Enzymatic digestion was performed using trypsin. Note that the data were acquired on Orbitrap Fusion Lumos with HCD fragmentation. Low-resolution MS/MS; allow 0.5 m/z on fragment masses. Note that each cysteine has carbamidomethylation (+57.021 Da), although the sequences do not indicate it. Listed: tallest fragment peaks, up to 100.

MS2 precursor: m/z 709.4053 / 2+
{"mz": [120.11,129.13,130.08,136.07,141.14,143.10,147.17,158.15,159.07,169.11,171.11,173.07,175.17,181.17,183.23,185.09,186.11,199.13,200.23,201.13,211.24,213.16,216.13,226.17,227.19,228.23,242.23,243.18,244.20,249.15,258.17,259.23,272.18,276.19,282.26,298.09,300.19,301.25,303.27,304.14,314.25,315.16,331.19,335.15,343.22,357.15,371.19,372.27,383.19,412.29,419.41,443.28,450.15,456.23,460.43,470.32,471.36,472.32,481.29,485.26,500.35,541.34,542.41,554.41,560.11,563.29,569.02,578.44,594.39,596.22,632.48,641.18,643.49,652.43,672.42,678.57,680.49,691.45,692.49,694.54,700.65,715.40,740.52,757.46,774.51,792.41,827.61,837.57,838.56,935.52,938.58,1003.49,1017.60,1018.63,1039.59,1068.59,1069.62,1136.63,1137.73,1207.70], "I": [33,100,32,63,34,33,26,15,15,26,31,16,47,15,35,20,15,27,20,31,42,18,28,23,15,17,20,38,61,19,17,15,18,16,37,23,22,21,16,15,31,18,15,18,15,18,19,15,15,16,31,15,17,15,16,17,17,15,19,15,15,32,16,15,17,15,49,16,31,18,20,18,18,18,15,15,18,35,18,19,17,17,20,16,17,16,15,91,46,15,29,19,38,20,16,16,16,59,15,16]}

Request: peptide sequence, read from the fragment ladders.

With m/z 709.4053 and charge 2+, the precursor has a neutral mass of 1416.796 Da.

y series, C-terminal residue first, counted from water plus a proton (19.018):
y1 147.17: +128.15 = K/Q
y2 244.20: +97.03 = P
y4 471.36: +227.16 = a gap that may be A + R, or K/Q + V, or L/I + N (this step gives no order)
y5 542.41: +71.05 = A
y6 643.49: +101.08 = T
y7 740.52: +97.03 = P
y8 837.57: +97.05 = P
y9 938.58: +101.01 = T
y10 1039.59: +101.01 = T
y11 1136.63: +97.04 = P
y12 1207.70: +71.07 = A
MH+ - last y ion: 210.10 = a gap that may be L/I + P (this step gives no order)

In the b series, reading runs from the N-terminus and begins at a proton (1.007):
b2 211.24: +210.23 = a gap that may be L/I + P (this step gives no order)
b3 282.26: +71.02 = A
b? 678.57: +396.31 = unidentified residues

That gives [gap 210.23]APTTPPTA[gap 227.16]P(K/Q); these steps do not settle the rest.

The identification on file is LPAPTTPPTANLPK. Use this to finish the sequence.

210.23: LP, 210.137 by calculation
227.16: NL, 227.127 by calculation
Total: 1416.798 Da calculated, 1416.796 Da from the precursor.

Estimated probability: 99%
What each peak is: 147.17 -> y1 | 244.20 -> y2 | 471.36 -> y4 | 542.41 -> y5 | 643.49 -> y6 | 740.52 -> y7 | 837.57 -> y8 | 419.41 -> y8^2 | 938.58 -> y9 | 1039.59 -> y10 | 1136.63 -> y11 | 569.02 -> y11^2 | 1207.70 -> y12 | 211.24 -> b2 | 282.26 -> b3 | 678.57 -> b7 | 129.13 -> y1-18 | 226.17 -> y2-18 | 563.29 -> b6-18 | 757.46 -> b8-18 | 183.23 -> a2 | 700.65 -> precursor-18^2 | 838.56 -> y8 M+1 | 1137.73 -> y11 M+1